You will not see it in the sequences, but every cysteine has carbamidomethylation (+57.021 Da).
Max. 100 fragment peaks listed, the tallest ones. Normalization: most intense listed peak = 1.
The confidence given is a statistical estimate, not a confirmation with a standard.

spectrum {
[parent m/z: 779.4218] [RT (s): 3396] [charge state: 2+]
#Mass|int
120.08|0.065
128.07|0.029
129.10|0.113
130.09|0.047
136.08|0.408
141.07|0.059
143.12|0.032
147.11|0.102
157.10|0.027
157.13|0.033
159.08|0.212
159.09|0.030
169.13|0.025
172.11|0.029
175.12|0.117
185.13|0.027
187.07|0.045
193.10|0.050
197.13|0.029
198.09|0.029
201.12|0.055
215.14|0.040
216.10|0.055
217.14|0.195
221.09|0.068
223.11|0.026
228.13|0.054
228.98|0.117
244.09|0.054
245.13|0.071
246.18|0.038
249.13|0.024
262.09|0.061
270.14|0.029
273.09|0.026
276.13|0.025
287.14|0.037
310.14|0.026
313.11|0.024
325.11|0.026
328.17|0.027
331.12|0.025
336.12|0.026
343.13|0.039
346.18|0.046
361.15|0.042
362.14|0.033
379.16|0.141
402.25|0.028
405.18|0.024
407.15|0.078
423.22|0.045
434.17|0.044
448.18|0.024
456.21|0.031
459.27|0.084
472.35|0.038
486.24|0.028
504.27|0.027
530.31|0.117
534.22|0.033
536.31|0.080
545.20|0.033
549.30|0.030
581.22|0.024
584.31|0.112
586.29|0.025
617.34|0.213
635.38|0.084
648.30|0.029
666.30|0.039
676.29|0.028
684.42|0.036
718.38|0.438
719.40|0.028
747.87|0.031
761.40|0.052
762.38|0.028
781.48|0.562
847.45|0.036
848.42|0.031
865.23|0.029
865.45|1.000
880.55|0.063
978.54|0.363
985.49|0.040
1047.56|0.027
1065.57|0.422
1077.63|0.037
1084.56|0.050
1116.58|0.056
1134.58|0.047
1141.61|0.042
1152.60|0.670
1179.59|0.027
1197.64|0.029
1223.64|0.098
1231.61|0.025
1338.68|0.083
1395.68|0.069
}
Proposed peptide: MITANM[Oxidation]VPPDLLVK, very likely, 90%
PTMs: oxidation on M6
Chemical formula: C69H120N16O20S2
Intensity explained: 16%
Neutral mass: 1556.829 Da
Ion assignments: 129.10 [y1-H2O], 130.09 [y1-NH3], 147.11 [y1], 217.14 [a2], 245.13 [b2], 246.18 [y2], 328.17 [b3-H2O], 346.18 [b3], 472.35 [y4], 684.42 [y6], 781.48 [y7], 880.55 [y8], 1077.63 [y10-CH4SO], 1141.61 [y10]

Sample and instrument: For digestion, trypsin was used. MS2 spectra: HCD, acquired on Orbitrap Exploris 480.